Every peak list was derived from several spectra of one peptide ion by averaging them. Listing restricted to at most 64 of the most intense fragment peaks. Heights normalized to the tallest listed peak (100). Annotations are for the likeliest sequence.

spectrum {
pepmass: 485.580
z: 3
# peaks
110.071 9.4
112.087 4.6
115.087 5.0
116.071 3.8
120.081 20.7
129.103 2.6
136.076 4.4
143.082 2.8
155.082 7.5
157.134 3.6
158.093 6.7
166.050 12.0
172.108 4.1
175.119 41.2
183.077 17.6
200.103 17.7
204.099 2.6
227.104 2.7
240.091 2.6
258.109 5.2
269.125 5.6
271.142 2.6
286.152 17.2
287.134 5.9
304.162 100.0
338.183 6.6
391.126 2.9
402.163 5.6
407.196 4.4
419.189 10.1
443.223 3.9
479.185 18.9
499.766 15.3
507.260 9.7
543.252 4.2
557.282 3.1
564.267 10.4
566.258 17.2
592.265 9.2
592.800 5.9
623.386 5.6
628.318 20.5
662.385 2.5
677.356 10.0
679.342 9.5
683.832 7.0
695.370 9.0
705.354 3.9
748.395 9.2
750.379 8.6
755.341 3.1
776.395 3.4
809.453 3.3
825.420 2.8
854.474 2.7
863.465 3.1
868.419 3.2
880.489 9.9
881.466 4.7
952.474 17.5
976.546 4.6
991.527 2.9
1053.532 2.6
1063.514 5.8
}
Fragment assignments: y1 +R 175.119 | y2 +E 304.162 | y3 +D 419.189 | y4 +F 566.258 | y5 +L 679.342 | y6 +A 750.379 | y7 +L 863.465 | y8 +I 976.546 | y9 2+ +D[+21.9819] 557.282 | y10 2+ +A 592.800 | y11 2+ +A 628.318 | b2 +AQ 200.103 | b3 +A 271.142 | b5 +AD[+21.9819] 479.185 | b6 +I 592.265 | b7 +L 705.354 | b8 +A 776.395 | y1-NH3 158.093 | y2-H2O 286.152 | y2-NH3 287.134 | y3-NH3 402.163 | y12-NH3 2+ 683.832 | b2-NH3 183.077 | a2 172.108 | a7 677.356 | a8 748.395 | int AA-CO 115.087 | int AA 143.082 | imm(R-NH3) 112.087 | imm(F) 120.081
Proposed peptide: AQAADILALFDER with a sodium ion in place of a proton (+21.982 Da); the site is not settled
Confidence in the match: 99%
Lower-ranked matches: none
Protein's organism: Escherichia coli

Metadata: The origin of the sample is Escherichia coli. Tandem mass spectra were obtained by HCD.